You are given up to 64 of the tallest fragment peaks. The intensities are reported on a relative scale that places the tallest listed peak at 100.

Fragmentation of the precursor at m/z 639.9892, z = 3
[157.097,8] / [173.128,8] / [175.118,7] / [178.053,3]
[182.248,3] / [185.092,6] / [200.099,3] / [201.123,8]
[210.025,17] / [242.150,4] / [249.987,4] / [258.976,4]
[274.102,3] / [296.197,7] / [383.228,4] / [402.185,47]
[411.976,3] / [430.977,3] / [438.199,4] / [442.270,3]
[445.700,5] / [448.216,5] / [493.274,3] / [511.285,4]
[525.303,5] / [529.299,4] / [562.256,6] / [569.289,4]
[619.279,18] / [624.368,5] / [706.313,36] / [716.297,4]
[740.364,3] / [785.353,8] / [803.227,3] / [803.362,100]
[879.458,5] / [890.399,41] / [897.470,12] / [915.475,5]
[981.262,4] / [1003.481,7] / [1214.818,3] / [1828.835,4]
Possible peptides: {"LSLQTVDGTLSPSGNSGER": "high"}
Modifications: none
Elemental formula: C78H132N24O32
Error: +0.9 ppm
Measured neutral mass: 1916.946 Da
Residues whose order the peaks leave open: L1-S2, L3-Q4, T5-T9, S16-E18
Annotation:
- y8+, 803.362
- y8++, 402.185
- y9+, 890.399
- y7+, 706.313
- y6+, 619.279
- b9-H2O+, 897.470
- int SP-CO, 157.097
- b2+, 201.123
- a2+, 173.128
- y8-H2O+, 785.353
- y1+, 175.118
- y10+, 1003.481
- b3-H2O+, 296.197
- int SP, 185.092
- y5+, 562.256
- b5-H2O+, 525.303
- b9+, 915.475
- y4+, 448.216
- b6-H2O+, 624.368
- y9++, 445.700
- int LQ, 242.150
- b4+, 442.270
- int DGT, 274.102

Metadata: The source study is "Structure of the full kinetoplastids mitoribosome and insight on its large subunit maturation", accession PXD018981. Species listed for the study: Leishmania tarentolae and Trypanosoma cruzi cruzi. Peptides were produced with trypsin as the protease. Which instrument? Q Exactive.